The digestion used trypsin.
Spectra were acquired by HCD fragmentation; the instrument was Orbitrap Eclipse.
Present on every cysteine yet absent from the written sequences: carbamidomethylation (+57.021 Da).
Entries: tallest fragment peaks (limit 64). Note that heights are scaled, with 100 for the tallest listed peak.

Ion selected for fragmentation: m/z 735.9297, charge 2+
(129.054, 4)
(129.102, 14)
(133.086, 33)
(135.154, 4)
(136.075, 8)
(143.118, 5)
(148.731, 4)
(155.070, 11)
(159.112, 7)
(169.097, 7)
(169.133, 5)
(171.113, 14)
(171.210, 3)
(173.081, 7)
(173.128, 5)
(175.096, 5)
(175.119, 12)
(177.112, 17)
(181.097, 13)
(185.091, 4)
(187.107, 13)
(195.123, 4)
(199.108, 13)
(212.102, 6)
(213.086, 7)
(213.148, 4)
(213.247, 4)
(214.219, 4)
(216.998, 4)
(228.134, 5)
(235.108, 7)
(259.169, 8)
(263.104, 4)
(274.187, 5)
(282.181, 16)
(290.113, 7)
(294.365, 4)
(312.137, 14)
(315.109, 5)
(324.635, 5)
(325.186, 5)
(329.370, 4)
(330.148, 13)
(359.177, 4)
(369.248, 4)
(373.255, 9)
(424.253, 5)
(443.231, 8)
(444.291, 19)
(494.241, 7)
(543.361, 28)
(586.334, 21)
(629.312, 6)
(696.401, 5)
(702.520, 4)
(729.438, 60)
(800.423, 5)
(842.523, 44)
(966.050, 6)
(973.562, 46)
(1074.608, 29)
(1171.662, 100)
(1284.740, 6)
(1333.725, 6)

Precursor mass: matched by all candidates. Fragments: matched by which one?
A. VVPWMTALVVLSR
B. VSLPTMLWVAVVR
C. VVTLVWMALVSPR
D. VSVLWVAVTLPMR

Candidate B: VSLPTMLWVAVVR. Matched fragment ions of the b and y series: 1 for A, 13 for B, 3 for C and 3 for D.

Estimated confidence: 0.99
Interpreted peaks:
175.119: y1 +R
274.187: y2 +V
373.255: y3 +V
444.291: y4 +A
543.361: y5 +V
729.438: y6 +W
842.523: y7 +L
973.562: y8 +M
1074.608: y9 +T
1171.662: y10 +P
586.334: y10²⁺
1284.740: y11 +L
187.107: b2 +VS
169.097: b2-H2O
282.181: b3-H2O
159.112: a2
143.118: int VA-CO
171.113: int VA
181.097: int PT-H2O
199.108: int PT
312.137: int PTM-H2O
330.148: int PTM
369.248: int VAVV
443.231: int LPTM
629.312: int PTMLW